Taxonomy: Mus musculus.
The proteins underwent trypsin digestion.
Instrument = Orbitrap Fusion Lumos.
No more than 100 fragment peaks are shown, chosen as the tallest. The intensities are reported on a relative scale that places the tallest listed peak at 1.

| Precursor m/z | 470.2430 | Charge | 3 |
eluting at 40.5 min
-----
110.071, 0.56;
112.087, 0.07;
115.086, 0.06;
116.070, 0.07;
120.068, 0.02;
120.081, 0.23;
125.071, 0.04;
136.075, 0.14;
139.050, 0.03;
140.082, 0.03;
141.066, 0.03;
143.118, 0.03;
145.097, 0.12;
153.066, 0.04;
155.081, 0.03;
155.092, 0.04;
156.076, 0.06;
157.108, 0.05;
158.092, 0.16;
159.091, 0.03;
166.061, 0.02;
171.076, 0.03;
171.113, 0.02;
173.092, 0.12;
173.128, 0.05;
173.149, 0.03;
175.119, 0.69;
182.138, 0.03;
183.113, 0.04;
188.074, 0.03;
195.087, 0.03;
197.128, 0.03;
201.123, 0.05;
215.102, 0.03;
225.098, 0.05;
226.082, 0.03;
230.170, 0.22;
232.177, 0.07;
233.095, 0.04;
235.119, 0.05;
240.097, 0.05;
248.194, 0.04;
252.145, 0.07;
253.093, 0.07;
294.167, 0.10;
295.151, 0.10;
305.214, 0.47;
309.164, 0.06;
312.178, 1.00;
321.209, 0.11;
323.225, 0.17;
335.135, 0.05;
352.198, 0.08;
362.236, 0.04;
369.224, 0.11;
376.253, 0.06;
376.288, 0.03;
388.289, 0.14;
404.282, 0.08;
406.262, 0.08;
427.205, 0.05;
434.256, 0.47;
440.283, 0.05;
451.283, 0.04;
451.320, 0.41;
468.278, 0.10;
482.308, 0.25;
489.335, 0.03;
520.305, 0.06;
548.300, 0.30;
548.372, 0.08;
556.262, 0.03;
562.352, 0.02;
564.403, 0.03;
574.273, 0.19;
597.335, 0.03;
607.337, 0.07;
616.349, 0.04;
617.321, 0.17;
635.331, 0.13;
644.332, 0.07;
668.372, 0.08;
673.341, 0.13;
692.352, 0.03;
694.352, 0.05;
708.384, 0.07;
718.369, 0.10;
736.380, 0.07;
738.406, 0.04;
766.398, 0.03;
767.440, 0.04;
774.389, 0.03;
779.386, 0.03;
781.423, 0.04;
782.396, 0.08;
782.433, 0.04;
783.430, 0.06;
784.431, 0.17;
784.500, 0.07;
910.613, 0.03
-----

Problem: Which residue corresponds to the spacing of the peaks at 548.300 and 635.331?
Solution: Here the gap is 87.031, a match for serine (S) with its residue mass of 87.032.

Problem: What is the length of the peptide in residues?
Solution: It has 9 residues.

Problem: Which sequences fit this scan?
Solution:
1) (+304.21)-ENSTVFDHR, 99%

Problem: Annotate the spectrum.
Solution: y_1 175.119 | y_2 312.178 | y_3 427.205 | y_4 574.273 | y_5 673.341 | y_6 774.389 | b_1 434.256 | b_2 548.300 | b_3 635.331 | b_4 736.380 | y_1-H2O 157.108 | y_1-NH3 158.092 | y_2-H2O 294.167 | y_2-NH3 295.151 | y_4-H2O 556.262 | b_3-H2O 617.321 | b_4-H2O 718.369 | a_1 406.262 | a_2 520.305 | a_3 607.337 | a_4 708.384 | int(TV-CO) 173.128 | int(TV-H2O) 183.113 | int(TV) 201.123 | int(DH-CO) 225.098 | int(DH) 253.093 | imm H 110.071 | imm R-NH3 112.087 | imm F 120.081 | whole tag 305.214

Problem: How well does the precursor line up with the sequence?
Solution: The deviation from the calculated m/z of 470.2429 is +0.3 ppm.

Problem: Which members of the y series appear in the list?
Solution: y1, y2, y3, y4, y5 and y6.